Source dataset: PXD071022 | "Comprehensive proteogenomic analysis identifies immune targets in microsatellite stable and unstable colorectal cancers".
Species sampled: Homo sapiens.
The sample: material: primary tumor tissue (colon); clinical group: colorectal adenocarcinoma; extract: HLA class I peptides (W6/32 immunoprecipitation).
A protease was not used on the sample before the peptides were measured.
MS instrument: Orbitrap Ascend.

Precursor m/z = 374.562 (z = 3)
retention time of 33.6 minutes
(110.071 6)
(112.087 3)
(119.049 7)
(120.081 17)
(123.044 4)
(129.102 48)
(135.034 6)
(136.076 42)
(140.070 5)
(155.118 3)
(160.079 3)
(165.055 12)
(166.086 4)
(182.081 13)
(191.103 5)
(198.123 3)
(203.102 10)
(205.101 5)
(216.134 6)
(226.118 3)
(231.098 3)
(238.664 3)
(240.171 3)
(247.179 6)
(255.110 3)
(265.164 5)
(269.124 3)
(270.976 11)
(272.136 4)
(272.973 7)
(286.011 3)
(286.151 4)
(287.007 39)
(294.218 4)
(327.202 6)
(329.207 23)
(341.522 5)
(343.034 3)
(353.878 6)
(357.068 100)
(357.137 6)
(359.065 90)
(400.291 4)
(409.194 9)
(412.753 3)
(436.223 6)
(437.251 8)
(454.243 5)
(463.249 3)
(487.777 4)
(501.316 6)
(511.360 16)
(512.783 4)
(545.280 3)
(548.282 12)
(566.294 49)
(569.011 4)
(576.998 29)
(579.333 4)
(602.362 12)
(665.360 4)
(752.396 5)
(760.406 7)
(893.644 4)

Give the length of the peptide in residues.
A total of 9 residues.

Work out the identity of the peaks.
y1 (182.081) | y3 (437.251) | y4 (566.294) | y5 (665.360) | y6 (752.396) | b2++ (129.102) | y4-H2O (548.282) | b2-NH3 (240.171) | b7-NH3++ (412.753) | imm. R-NH3 (112.087) | imm. Y (136.076)

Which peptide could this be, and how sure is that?
KKLSVERVY
ID confidence: confident

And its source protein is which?
DNA topoisomerase 2-beta (TOP2B, Q02880), residues 47 to 55.